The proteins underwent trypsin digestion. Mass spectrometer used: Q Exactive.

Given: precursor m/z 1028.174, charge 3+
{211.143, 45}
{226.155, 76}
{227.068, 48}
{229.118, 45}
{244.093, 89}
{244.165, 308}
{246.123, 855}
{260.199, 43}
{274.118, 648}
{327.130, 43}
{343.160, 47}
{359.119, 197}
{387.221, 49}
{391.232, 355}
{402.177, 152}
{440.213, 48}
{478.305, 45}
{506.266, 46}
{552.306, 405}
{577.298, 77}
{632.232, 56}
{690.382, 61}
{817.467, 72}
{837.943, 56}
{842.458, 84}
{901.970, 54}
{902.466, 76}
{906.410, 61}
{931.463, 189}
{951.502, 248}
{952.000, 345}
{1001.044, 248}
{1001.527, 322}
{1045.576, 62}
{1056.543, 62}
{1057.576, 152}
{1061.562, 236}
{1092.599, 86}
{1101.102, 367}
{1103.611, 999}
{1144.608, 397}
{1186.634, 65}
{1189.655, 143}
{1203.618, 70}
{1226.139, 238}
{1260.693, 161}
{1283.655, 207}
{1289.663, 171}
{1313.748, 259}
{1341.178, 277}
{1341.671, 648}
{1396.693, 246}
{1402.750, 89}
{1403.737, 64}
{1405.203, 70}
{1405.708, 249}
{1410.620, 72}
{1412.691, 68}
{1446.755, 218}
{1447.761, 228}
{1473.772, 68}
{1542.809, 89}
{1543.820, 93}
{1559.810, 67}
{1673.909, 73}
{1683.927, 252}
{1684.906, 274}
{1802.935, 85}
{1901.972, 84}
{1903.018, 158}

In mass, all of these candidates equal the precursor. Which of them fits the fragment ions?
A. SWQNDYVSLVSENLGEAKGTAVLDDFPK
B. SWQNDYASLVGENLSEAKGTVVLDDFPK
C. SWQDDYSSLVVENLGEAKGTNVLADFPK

Candidate C. Ion matches (b and y): 10 for A, 8 for B and 25 for C.

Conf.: almost certain
Peak annotations: y2-18 226.155 | int VE 229.118 | int QD 244.093 | y2 244.165 | a2 246.123 | b2 274.118 | int VEN 343.160 | int QDD 359.119 | int SSLV 387.221 | y3 391.232 | b3 402.177 | y4 506.266 | y5 577.298 | b5 632.232 | y6 690.382 | y17^2 901.970 | y17^2 iso1 902.466 | y18^2 951.502 | y18^2 iso1 952.000 | y19^2 1001.044 | y20^2 1057.576 | y10 1061.562 | y21^2 1101.102 | y22^2 1144.608 | y11 1189.655 | y23^2 1226.139 | y12 1260.693 | y24^2 1283.655 | y25^2 1341.178 | y25^2 iso1 1341.671 | y26-17^2 1396.693 | y26^2 1405.203 | y14 1446.755 | y14 iso1 1447.761 | y15-17 1542.809 | y15-17 iso1 1543.820 | y16 1673.909 | y17 1802.935 | y18 1901.972